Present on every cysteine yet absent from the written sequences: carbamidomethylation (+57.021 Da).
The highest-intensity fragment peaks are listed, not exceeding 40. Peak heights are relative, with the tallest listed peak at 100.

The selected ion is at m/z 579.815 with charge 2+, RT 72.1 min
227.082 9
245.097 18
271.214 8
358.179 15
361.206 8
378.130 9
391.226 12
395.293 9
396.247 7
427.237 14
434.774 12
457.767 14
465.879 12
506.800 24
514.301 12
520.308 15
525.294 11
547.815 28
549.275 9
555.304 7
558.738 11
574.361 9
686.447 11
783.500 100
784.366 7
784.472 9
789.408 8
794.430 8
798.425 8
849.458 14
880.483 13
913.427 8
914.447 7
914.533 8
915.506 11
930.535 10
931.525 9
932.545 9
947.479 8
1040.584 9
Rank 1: M[Oxidation]PMPIVLDVK [possible]; MPM[Oxidation]PIVLDVK [unlikely]
The site of the modification is ambiguous.
Precursor neutral mass: 1157.615 Da
Peak labels, taking the likeliest candidate: 227.082 is b2-H2O | 245.097 is b2 | 361.206 is y3 | 457.767 is y8^2+ | 547.815 is p-CH4SO^2+ | 686.447 is y6 | 783.500 is y7 | 798.425 is b7 | 849.458 is b8-CH4SO | 914.533 is y8

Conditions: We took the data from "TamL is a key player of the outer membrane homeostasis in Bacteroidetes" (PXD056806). The sample comes from Flavobacterium johnsoniae. Recorded for this sample: medium: CYE medium. The protein sample was treated with trypsin for digestion. Analysis was carried out on timsTOF Pro.